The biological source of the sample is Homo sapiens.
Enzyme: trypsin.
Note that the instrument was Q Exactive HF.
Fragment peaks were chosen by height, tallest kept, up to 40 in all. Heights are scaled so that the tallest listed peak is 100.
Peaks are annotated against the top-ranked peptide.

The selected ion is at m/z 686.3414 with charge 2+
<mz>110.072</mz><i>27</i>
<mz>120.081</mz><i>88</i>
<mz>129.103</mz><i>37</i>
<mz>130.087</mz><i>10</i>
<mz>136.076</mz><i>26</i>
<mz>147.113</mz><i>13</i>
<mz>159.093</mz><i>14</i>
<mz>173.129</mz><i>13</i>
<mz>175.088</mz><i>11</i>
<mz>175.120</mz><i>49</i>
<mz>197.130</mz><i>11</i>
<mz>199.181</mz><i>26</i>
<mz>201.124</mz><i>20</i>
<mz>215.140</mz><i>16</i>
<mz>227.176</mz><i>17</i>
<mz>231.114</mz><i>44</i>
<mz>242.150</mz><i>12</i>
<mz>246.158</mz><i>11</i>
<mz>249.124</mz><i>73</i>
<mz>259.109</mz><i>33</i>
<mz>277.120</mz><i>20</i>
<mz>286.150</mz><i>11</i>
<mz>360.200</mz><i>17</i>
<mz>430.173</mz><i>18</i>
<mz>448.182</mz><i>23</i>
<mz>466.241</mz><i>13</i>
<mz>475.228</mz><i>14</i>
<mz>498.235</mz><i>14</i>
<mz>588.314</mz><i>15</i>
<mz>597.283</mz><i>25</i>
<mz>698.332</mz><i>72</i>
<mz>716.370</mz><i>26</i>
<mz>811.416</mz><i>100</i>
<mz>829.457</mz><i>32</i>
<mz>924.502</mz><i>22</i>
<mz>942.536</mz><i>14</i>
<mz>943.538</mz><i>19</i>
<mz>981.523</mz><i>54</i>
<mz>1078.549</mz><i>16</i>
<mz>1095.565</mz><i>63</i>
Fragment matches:
175.120: y1 +R
466.241: y3 +YQ
597.283: y4 +M
698.332: y5 +T
811.416: y6 +L
924.502: y7 +L
981.523: y8 +G
1095.565: y9 +N
277.120: b2 +[Acetyl]-SF
448.182: b4 +NG
286.150: y2-NH3
259.109: b2-H2O
430.173: b4-H2O
249.124: a2
197.130: int(LT-H2O)
199.181: int(LL-CO)
215.140: int(LT)
227.176: int(LL)
120.081: immonium F
136.076: immonium Y
Leading candidate: [Acetyl]-SFNGLLTMYQR
Est. probability: 0.70
Also possible: none found
Measured neutral mass: 1370.668 Da